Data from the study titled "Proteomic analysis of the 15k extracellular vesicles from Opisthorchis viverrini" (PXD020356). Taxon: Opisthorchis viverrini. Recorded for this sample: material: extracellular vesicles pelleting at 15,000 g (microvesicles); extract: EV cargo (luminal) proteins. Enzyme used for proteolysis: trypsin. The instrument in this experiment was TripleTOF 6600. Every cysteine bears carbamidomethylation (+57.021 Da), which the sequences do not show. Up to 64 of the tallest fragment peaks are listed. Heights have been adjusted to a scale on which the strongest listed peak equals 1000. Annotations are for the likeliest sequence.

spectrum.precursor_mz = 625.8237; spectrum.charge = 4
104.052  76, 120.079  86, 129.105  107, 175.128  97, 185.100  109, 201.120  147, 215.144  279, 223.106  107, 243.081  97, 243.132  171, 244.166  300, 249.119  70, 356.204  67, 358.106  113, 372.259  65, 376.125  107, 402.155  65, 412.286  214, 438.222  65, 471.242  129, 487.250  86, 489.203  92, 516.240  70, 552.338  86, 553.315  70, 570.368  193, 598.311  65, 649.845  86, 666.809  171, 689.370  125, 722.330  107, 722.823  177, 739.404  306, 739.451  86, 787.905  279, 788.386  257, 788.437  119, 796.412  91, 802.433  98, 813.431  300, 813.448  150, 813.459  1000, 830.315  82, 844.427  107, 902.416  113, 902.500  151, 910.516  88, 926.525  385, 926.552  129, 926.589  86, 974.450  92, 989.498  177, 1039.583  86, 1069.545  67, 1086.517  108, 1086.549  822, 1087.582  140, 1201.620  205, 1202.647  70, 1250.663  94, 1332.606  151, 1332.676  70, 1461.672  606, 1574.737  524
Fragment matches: 1086.549 -> y9, 1461.672 -> y12, 1574.737 -> y13, 926.525 -> b9, 739.404 -> y6, 244.166 -> y2, 412.286 -> b4, 570.368 -> b6, 722.823 -> y12-17(2+), 989.498 -> y8, 243.132 -> internal-IE, 666.809 -> y11(2+), 1332.606 -> y11, 813.448 -> b8, 471.242 -> internal-DIIE, 722.330 -> y12-18(2+), 844.427 -> y14(2+), 796.412 -> b8-17, 120.079 -> immonium F, 552.338 -> b6-18, 104.052 -> immonium M, 1069.545 -> y9-17, 372.259 -> y3
Assignment: KAVLGTQDIIEMDPSYGYFKPK
Est. probability: 0.99
Modifications: none
Elemental formula: C115H178N26O34S
Error: -2.5 ppm
Cleavages seen: 11 of 21
From protein: Peptidase M60 domain-containing protein (X801_06948, A0A1S8WRW9)
Order taken from the database: K1-L4, G5-T6, Q7-D8, M12-D13, S15-Y16, G17-F19, P21-K22